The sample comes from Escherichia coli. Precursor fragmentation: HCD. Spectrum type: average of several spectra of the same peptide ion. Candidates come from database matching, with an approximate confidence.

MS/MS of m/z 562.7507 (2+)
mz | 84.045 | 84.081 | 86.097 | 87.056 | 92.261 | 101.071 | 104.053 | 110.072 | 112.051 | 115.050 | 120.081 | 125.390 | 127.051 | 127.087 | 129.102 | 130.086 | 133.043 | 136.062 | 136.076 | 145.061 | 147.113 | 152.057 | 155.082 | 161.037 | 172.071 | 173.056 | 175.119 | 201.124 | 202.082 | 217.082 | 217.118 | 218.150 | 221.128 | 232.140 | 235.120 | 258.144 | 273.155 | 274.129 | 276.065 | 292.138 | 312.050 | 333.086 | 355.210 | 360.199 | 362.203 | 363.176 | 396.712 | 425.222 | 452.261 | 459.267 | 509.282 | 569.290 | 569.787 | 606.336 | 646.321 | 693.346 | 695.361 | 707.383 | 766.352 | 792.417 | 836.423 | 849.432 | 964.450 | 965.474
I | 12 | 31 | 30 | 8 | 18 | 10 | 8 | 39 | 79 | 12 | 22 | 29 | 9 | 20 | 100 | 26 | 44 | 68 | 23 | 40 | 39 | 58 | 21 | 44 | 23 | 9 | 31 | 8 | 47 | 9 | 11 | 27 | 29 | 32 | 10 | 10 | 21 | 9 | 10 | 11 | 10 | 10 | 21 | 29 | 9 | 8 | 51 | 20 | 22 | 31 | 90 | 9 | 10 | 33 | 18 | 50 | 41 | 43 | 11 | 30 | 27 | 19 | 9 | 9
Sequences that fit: {"C(+57.02)DGPWGPHAK": 0.99}
Calculated monoisotopic mass: 1123.4869 Da | Matched intensity: 38% | Bonds covered: 8 of 9 | Source protein: Succinate dehydrogenase flavoprotein subunit (sdhA, P0AC41) | Location: 303-312 | Organism: Escherichia coli
Peak labels:
| m/z | ion |
|---|---|
| 147.11 | y1 |
| 218.15 | y2 |
| 355.21 | y3 |
| 452.26 | y4 |
| 509.28 | y5 |
| 695.36 | y6 |
| 792.42 | y7 |
| 396.71 | y7(2+) |
| 849.43 | y8 |
| 425.22 | y8(2+) |
| 276.07 | b2 |
| 333.09 | b3 |
| 129.10 | y1-H2O |
| 130.09 | y1-NH3 |
| 201.12 | y2-NH3 |
| 133.04 | a1 |
| 292.14 | internal GPH |
| 363.18 | internal GPHA |
| 84.08 | imm K-NH3 |
| 110.07 | imm H |